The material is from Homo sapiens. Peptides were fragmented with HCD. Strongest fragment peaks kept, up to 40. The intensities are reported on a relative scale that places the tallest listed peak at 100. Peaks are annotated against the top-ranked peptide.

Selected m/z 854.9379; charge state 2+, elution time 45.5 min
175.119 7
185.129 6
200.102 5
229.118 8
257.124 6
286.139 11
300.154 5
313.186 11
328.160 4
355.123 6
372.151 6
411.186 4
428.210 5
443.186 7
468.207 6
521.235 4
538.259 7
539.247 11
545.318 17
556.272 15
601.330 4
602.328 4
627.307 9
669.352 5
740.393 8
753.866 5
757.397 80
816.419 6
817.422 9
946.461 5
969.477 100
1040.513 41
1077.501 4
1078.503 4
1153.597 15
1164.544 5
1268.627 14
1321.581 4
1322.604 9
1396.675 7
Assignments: 175.119 = y1 | 545.318 = y4 | 757.397 = y6 | 969.477 = y8 | 1040.513 = y9 | 1153.597 = y10 | 1268.627 = y11 | 1396.675 = y12 | 185.129 = b2 | 313.186 = b3 | 556.272 = b5 | 669.352 = b6 | 740.393 = b7 | 1164.544 = b11 | 753.866 = y13-18^2+ | 538.259 = b5-18 | 539.247 = b5-17 | 200.102 = internal-AQ | 229.118 = internal-DL | 257.124 = internal-QQ | 300.154 = internal-DLA | 328.160 = internal-AQQ | 372.151 = internal-QQD | 428.210 = internal-QDLA | 443.186 = internal-AQQD
Top hit: IAQQDLAPDPDAWLR (confidence 99%)
Molecular formula: C76H117N21O24
Mass error: +1.9 ppm
Backbone bonds with an ion: 9 of 14
Protein match: Fanconi anemia group E protein (FANCE, Q9HB96)
Taxon: Homo sapiens
Measured neutral mass: 1707.861 Da